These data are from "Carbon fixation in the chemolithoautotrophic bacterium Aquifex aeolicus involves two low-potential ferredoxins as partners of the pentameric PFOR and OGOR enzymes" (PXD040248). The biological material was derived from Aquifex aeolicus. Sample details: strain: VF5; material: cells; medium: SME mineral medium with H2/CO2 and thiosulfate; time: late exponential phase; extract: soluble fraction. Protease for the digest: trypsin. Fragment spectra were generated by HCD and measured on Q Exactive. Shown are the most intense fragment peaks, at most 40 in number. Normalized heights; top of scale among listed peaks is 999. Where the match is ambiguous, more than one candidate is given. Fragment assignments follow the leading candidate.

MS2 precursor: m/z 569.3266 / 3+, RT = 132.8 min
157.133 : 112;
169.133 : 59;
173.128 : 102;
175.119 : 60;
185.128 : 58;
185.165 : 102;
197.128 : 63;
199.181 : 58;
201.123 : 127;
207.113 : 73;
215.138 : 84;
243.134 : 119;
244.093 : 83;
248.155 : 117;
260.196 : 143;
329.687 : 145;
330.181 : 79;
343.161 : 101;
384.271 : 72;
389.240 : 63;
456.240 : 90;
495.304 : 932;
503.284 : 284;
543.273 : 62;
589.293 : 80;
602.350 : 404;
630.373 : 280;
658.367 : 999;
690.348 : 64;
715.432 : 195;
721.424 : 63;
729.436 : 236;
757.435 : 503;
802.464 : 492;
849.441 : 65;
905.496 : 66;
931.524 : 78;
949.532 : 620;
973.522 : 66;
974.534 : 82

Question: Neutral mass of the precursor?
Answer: The expression (m/z − 1.00728) × 3 evaluates to 1704.958 Da.

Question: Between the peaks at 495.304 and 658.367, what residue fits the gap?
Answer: Taking the difference yields 163.063, in agreement with tyrosine (Y), residue mass 163.063.

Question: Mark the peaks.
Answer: 260.20 is y2 +LK, 389.24 is y3 +E, 503.28 is y4 +N, 602.35 is y5 +V, 715.43 is y6 +L, 802.46 is y7 +S, 949.53 is y8 +F, 495.30 is b4, 248.16 is b4 2+, 658.37 is b5 +Y, 329.69 is b5 2+, 757.44 is b6 +V, 931.52 is y8-H2O, 175.12 is b3-H2O 2+, 973.52 is b8-H2O, 630.37 is a5, 729.44 is a6, 173.13 is internal-SL-CO, 201.12 is internal-SL, 215.14 is internal-EL-CO, 243.13 is internal-EL, 244.09 is internal-NE, 343.16 is internal-VNE

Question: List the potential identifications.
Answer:
1) RLPQYVFSLVNELK, 99%

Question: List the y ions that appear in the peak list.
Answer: y2, y3, y4, y5, y6, y7 and y8.

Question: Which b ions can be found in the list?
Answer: b4, b5 and b6.

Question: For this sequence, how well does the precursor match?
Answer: By calculation the m/z is 569.3260, which means an error of +1.0 ppm.

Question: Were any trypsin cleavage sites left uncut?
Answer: n = 1; after R1.